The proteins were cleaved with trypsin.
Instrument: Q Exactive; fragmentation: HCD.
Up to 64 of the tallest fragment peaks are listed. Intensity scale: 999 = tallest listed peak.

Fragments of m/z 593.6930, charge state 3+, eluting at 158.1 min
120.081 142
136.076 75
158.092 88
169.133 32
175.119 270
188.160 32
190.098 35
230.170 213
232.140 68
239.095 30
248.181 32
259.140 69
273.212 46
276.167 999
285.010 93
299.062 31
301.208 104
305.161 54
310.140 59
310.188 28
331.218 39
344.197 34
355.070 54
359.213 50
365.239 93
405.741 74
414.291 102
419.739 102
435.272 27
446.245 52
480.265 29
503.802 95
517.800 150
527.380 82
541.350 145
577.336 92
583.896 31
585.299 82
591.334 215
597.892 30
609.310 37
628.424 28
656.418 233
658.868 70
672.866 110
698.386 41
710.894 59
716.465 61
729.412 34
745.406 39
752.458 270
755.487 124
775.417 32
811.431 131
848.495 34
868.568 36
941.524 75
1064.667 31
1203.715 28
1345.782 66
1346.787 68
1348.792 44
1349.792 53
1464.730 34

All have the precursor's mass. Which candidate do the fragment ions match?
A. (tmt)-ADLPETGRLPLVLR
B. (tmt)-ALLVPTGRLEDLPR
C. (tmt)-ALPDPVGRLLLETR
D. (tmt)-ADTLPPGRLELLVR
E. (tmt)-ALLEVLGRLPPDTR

E fits best. b and y ions matched to peaks: 2 for A, 4 for B, 5 for C, 2 for D and 13 for E.

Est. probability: 99%
Peak labels:
175.12	y1
276.17	y2
585.30	y5
698.39	y6
301.21	b1
414.29	b2
527.38	b3
656.42	b4
755.49	b5
868.57	b6
541.35	b8^2
597.89	b9^2
752.46	b12^2
158.09	y1-17
259.14	y2-17
1064.67	b8-17
273.21	a1
628.42	a4
310.14	int PPD
230.17	cleaved tag